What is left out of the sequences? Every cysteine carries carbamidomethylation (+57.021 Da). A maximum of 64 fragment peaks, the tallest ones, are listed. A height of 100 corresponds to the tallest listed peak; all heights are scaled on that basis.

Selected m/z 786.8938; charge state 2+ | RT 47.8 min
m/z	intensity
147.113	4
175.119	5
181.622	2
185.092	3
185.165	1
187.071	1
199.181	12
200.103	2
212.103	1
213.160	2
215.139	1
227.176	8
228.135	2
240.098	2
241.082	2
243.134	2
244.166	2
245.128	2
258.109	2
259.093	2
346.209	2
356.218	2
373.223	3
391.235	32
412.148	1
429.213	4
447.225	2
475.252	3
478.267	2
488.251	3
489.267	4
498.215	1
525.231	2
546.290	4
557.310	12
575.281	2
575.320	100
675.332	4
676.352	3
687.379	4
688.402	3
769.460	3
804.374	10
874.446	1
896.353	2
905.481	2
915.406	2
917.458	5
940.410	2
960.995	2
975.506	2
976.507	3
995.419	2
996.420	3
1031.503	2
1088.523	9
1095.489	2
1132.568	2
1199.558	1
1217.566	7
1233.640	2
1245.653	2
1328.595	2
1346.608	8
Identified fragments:
m/z 147.113: y1+
m/z 346.209: y3+
m/z 475.252: y4+
m/z 546.290: y5+
m/z 675.332: y6+
m/z 804.374: y7+
m/z 917.458: y8+
m/z 1031.503: y9+
m/z 1088.523: y10+
m/z 1217.566: y11+
m/z 1346.608: y12+
m/z 227.176: b2+
m/z 356.218: b3+
m/z 1199.558: y11-H2O+
m/z 1328.595: y12-H2O+
m/z 199.181: a2+
Leading candidate: LLEEGNIEEAEAQK (firm)
Modified residues: none; Formula: C66H109N17O27; Theoretical neutral mass: 1571.7679 Da; Explained intensity: 26%; Bond coverage: 11 of 13; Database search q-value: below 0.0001; Source protein: Oxysterol-binding protein (Osbpl3, A0A8C2MEM6); Residues: 815-828; Taxon: Cricetulus griseus; Observed mass: 1571.773 Da; Residues the ladder does not order: A12-Q13

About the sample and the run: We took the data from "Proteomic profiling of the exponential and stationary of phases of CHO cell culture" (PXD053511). Organism of origin: Cricetulus griseus. Proteolysis was carried out with trypsin. Setup: Orbitrap Eclipse, HCD.